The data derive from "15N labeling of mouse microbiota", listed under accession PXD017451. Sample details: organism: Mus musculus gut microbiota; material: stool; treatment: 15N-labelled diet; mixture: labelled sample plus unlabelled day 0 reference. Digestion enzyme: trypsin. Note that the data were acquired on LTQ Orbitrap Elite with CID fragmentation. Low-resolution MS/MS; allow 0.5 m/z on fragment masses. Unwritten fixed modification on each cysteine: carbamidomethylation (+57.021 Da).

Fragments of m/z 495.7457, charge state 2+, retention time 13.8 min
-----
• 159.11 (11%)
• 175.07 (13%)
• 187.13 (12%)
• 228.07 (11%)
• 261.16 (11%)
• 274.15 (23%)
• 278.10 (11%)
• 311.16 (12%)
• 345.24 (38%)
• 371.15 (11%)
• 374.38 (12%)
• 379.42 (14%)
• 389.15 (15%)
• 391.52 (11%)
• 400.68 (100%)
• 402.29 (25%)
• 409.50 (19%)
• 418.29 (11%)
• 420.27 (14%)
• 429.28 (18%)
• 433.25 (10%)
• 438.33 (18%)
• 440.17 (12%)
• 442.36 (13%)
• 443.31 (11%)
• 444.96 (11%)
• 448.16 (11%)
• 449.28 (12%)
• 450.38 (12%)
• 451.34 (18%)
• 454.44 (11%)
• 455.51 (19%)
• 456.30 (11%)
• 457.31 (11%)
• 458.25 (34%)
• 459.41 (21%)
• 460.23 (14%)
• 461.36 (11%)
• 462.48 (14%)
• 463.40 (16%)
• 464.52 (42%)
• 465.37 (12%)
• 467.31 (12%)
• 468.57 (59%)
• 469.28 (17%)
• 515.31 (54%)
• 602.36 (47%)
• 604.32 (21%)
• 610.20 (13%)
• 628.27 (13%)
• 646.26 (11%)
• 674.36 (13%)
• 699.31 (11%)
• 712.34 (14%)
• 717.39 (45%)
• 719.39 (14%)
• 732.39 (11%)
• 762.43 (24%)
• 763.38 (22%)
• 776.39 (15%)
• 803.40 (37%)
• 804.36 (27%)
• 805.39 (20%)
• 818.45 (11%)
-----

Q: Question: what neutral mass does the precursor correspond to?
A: 989.477 Da, found by subtracting 1.00728 from the m/z and multiplying the difference by 2.

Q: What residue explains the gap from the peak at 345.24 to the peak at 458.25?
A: Gap: 113.01 | Match: leucine or isoleucine (L/I) | Residue mass: 113.08

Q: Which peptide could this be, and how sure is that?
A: DGTDSGLAVR
Confidence in the match: 99%
Runners-up: none

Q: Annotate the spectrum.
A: 175.07 is y1, 274.15 is b3 or y2, 345.24 is y3, 371.15 is b4-18, 389.15 is b4, 438.33 is y9^2+, 458.25 is y4, 515.31 is y5, 602.36 is y6, 628.27 is b7-18, 646.26 is b7, 699.31 is b8-18, 717.39 is y7, 818.45 is y8

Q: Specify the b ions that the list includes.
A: b4 and b7.